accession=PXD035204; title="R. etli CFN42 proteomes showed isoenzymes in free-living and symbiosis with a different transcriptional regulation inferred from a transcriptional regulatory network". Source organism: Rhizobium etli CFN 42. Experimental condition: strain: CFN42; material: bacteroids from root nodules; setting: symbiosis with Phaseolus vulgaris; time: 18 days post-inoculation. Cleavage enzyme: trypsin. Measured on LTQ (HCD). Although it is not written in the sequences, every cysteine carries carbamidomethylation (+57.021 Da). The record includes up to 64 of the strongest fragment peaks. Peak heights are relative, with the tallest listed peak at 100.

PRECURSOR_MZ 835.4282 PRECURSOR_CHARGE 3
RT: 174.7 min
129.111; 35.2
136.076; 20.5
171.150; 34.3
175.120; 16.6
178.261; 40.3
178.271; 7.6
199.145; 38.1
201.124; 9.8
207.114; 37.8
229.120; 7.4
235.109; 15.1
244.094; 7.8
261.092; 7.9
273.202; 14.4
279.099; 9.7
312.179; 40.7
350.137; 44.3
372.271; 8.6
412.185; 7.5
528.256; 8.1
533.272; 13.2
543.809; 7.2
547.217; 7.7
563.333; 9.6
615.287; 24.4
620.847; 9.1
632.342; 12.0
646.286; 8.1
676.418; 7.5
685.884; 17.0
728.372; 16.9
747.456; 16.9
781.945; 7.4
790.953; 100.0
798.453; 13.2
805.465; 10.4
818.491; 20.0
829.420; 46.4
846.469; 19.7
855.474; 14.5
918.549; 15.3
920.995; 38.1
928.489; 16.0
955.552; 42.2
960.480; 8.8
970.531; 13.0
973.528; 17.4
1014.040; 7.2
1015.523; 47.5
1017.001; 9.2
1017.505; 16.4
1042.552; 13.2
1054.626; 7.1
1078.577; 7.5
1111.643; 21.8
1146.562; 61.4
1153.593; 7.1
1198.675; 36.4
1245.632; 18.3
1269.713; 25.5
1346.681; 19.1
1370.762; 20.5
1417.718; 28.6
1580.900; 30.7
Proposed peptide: AYDAGSVMEPLTASGVHAALAAVFR (0.99)
PTMs: none
Monoisotopic mass: 2503.2529 Da
Observed mass: 2503.263 Da
Ions assigned: Imm-Y 136.08, y1 175.12, a2 207.11, b2 235.11, int DAG 244.09, int ME 261.09, int YD 279.10, b3 350.14, b6-H2O 547.22, y5 563.33, b7-H2O 646.29, y6 676.42, y14²⁺ 685.88, y7 747.46, y16-H2O²⁺ 781.95, y16²⁺ 790.95, y8 818.49, precursor-H2O³⁺ 829.42, y17-H2O²⁺ 846.47, y17²⁺ 855.47, y18²⁺ 921.00, y9 955.55, y19²⁺ 970.53, y20²⁺ 1014.04, y21²⁺ 1042.55, y10 1054.63, y11 1111.64, y12 1198.68, y13 1269.71, y14 1370.76, y16 1580.90